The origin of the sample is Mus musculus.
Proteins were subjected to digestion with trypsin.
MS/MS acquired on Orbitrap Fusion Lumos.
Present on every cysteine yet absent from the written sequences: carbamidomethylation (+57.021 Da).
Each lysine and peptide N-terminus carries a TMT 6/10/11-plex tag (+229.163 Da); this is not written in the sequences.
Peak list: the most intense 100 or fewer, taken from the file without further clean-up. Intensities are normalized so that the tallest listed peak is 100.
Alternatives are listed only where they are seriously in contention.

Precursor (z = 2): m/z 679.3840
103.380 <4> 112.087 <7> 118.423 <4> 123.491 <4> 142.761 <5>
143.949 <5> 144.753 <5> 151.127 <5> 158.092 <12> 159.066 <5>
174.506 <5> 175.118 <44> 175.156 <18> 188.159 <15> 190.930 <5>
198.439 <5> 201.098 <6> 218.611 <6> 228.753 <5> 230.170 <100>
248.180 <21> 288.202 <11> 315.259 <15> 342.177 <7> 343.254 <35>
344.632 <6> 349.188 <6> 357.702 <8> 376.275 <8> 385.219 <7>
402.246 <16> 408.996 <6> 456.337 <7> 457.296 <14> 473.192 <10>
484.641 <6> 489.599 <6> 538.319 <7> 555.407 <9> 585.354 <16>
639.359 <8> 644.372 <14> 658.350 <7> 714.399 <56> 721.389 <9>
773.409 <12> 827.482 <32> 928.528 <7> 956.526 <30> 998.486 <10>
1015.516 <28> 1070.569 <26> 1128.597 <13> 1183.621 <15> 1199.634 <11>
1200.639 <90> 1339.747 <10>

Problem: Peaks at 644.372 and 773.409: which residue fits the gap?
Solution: Between the peaks lies a gap of 129.037, matching glutamate (E), for which the residue mass is 129.043.

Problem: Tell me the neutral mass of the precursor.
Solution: Result 1356.753 Da; calc: (m/z − 1.00728) × 2.

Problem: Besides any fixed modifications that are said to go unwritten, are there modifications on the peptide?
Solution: No modifications to list.

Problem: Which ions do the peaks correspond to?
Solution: y1 +R at 175.118 | y2 +L at 288.202 | y3 +N at 402.246 | y5 +LE at 644.372 | y6 +E at 773.409 | y8 +NQ at 1015.516 | b1 +L at 343.254 | b2 +N at 457.296 | b3 +Q at 585.354 | b4 +E at 714.399 | b5 +L at 827.482 | b6 +E at 956.526 | b7 +N at 1070.569 | y1-NH3 at 158.092 | y3-NH3 at 385.219 | y8-NH3 at 998.486 | a1 at 315.259 | a6 at 928.528 | imm(R-NH3) at 112.087 | tag ion at 230.170

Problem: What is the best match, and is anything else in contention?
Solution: LNQELENLR [very strong, 99%]

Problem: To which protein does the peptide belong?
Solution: Bone marrow stromal antigen 2 (Bst2, Q8R2Q8), residues 131 to 139.

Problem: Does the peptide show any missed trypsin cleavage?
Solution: None.

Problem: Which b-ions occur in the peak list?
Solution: b1, b2, b3, b4, b5, b6 and b7.